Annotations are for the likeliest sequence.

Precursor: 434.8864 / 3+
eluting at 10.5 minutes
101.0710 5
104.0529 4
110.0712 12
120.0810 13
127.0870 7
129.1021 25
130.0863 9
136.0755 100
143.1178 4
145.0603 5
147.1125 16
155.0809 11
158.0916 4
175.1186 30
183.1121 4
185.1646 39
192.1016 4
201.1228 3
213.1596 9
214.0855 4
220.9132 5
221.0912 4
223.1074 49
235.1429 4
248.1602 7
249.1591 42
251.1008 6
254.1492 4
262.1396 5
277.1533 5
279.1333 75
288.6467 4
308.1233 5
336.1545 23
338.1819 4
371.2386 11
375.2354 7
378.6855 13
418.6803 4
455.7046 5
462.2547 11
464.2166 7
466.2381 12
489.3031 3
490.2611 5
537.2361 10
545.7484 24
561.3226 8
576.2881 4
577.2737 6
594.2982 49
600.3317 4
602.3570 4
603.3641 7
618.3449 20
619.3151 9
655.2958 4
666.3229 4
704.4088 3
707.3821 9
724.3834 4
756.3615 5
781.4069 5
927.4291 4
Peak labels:
110.07 imm. H
136.08 imm. Y
158.09 y1-NH3
175.12 y1
185.16 a2
213.16 b2
375.24 y3
378.69 y6++
455.70 b8-H2O++
464.22 y8++
490.26 y4
537.24 y9-NH3++
545.75 y9++
756.36 y6
927.43 y8
Suggested sequence: VIYGNHEDTVR
Chance of being right: 99%
PTMs: none
Mass error: +0.7 ppm
Cleavages seen: 6 of 10
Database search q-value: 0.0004
Organism: Arabidopsis thaliana
Measured neutral mass: 1301.637 Da

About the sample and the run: Origin (species): Arabidopsis thaliana. The sample: material: anthers; time: flower stage 12-15; genotype: QQS overexpression (35S:QQS-Flag); extract: anti-FLAG immunoprecipitation. The enzyme used for digestion was trypsin. Instrument = LTQ; fragmentation = HCD.